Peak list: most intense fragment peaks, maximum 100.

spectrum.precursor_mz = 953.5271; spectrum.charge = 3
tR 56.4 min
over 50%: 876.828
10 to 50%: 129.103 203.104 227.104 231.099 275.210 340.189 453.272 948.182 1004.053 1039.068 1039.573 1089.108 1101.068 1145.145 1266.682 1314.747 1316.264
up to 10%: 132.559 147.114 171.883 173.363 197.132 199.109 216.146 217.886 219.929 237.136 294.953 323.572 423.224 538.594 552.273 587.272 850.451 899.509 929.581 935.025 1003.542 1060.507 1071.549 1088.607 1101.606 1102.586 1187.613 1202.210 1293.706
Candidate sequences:
1. TEPELLVAHAYTRYLGDLSGGQVLKK - strong, 90%
Modifications: none | Precursor mass error: +9.0 ppm | Organism: Homo sapiens
Annotation:
| m/z | ion |
|---|---|
| 147.11 | y1 |
| 275.21 | y2 |
| 929.58 | y9 |
| 899.51 | y16^2 |
| 935.03 | y17^2 |
| 1003.54 | y18^2 |
| 1039.07 | y19^2 |
| 1088.61 | y20^2 |
| 1145.15 | y21^2 |
| 1314.75 | y24^2 |
| 876.83 | y24^3 |
| 231.10 | b2 |
| 129.10 | y1-18 |
| 552.27 | b5-18 |
| 203.10 | a2 |
| 340.19 | PEL internal |
| 453.27 | PELL internal |
| 1039.57 | y19^2 M+1 |

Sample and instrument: In terms of species, the sample is from Homo sapiens. The enzyme used for digestion was trypsin. Fragmentation method: HCD.